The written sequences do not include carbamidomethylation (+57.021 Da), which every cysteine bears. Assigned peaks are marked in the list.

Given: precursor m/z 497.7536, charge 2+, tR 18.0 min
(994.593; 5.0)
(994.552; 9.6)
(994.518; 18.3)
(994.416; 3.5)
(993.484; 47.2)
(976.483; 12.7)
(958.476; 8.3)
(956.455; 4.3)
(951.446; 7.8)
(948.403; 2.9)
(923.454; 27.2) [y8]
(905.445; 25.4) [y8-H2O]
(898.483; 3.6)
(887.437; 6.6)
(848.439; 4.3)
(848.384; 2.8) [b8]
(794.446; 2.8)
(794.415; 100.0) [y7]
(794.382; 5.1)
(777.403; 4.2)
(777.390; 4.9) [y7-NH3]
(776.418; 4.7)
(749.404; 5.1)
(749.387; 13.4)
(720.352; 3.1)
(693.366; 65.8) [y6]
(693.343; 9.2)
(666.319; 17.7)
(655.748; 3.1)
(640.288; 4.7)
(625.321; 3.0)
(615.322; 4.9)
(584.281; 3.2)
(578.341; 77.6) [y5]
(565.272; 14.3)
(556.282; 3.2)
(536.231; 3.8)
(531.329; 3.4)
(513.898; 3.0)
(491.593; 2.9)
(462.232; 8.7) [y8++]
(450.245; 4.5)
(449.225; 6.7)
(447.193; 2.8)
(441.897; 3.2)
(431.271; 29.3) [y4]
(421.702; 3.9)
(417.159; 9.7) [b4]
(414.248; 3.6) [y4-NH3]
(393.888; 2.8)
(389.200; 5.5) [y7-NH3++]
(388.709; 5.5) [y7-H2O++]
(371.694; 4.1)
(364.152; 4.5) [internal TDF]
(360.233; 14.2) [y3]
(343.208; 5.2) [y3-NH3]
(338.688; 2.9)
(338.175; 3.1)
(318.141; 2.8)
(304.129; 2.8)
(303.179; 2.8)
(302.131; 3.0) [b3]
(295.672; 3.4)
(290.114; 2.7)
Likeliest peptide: AETDFAGRK (near certain, 99%)
Elemental formula: C42H67N13O15
Monoisotopic mass: 993.4880 Da
Order taken from the database: G7-R8

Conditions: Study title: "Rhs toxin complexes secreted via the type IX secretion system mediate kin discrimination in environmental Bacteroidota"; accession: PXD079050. The sample originates from Chryseobacterium nematophagum. Cleavage enzyme: trypsin. The instrument was timsTOF HT.